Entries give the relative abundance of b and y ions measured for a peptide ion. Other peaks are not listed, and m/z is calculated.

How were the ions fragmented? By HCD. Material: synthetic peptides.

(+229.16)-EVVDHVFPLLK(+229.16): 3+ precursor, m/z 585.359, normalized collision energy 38
350.252 10 y4^2+
359.213 2 b1
376.276 19 y1
405.221 100 b5^2+
423.786 2 y5^2+
454.756 15 b6^2+
458.281 4 b2
489.360 24 y2
528.290 3 b7^2+
557.350 5 b3
602.444 12 y3
672.377 67 b4
699.497 50 y4
809.435 16 b5
846.565 15 y5
908.504 3 b6
945.633 1 y6

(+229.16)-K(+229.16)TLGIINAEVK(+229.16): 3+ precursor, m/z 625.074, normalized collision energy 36
294.218 6 b1^2+
344.742 11 b2^2+
376.276 55 y1
401.284 21 b3^2+
429.794 75 b4^2+
475.344 46 y2
486.336 100 b5^2+
542.878 63 b6^2+
587.428 5 b1
599.900 65 b7^2+
604.387 40 y3
635.418 30 b8^2+
675.424 33 y4
688.476 6 b2
699.940 32 b9^2+
749.474 7 b10^2+
789.467 64 y5
902.551 24 y6
971.665 22 b5
1015.635 4 y7
1072.656 11 y8
1084.749 8 b6
1185.740 2 y9
1198.792 4 b7
1269.829 3 b8
1286.788 6 y10
1398.872 3 b9

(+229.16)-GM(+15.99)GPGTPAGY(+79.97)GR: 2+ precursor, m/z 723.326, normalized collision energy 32
175.119 25 y1
232.140 11 y2
287.192 21 b1
434.227 24 b2
475.170 5 y3
491.249 28 b3
532.192 16 y4
603.229 6 y5
645.323 9 b5
700.281 100 y6
746.370 58 b6
801.329 11 y7
858.351 10 y8
914.460 11 b8
955.403 26 y9
971.482 6 b9
1012.425 23 y10
1159.460 3 y11
1271.533 9 b11

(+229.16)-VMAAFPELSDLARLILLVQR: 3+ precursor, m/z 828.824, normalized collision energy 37
175.119 53 y1
303.178 4 y2
329.239 47 b1
402.246 7 y3
460.279 29 b2
505.845 2 y8^2+
515.330 9 y4
531.316 24 b3
541.364 4 y9^2+
597.906 100 y10^2+
602.353 56 b4
628.414 13 y5
655.419 4 y11^2+
741.498 13 y6
749.422 62 b5
755.477 29 y13^2+
815.945 9 b13^2+
854.582 18 y7
868.525 29 y15^2+
872.487 4 b14^2+
929.029 11 b15^2+
942.059 11 y16^2+
975.517 18 b7
977.578 13 y17^2+
985.571 18 b16^2+
1013.096 16 y18^2+
1042.113 18 b17^2+
1078.617 33 y19^2+
1088.601 2 b8
1091.647 7 b18^2+
1155.677 9 b19^2+
1194.804 4 y10
1290.660 7 b10

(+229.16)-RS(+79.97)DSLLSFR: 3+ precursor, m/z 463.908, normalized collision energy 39
175.119 100 y1
193.639 39 b1^2+
277.138 26 b2^2+
322.187 15 y2
334.652 61 b3^2+
378.168 19 b4^2+
409.219 83 y3
434.710 5 b5^2+
522.303 91 y4
635.388 26 y5
722.420 59 y6
837.446 8 y7